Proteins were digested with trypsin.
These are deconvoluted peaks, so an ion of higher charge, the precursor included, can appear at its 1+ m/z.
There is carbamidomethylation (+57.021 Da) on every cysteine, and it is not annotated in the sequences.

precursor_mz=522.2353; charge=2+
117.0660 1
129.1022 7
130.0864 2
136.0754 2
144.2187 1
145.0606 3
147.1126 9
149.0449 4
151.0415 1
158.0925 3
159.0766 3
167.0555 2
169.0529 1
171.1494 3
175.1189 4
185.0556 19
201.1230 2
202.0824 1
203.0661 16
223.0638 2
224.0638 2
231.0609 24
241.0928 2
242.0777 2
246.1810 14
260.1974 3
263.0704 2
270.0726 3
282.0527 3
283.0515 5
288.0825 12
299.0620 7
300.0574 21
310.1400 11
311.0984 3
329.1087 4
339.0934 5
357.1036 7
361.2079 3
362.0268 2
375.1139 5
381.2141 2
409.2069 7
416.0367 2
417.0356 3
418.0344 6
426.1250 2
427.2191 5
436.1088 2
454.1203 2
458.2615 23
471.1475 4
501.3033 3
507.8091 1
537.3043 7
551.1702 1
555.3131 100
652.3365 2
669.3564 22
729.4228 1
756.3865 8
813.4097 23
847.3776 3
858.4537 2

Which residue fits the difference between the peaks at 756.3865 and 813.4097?
The observed gap, 57.0232, agrees with the residue mass of glycine (G), 57.0215.

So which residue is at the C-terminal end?
Residue: lysine (K).

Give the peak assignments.
117.07 is int. GS-CO, 129.10 is y1-H2O, 130.09 is y1-NH3, 145.06 is int. GS, 147.11 is y1, 202.08 is int. SN, 203.07 is a2, 231.06 is b2, 246.18 is y2, 270.07 is b3-H2O, 288.08 is b3, 310.14 is int. PPD, 357.10 is b4-H2O, 361.21 is y3, 375.11 is b4, 409.21 is int. PPDV, 458.26 is y4, 471.15 is b5-H2O, 537.30 is y5-H2O, 555.31 is y5, 669.36 is y6, 756.39 is y7, 813.41 is y8

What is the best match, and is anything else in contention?
- DDGSNPPDVK (prob. 99%)

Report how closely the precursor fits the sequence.
-0.6 ppm, based on a calculated m/z of 522.2356.

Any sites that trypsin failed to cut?
Missed sites: 0.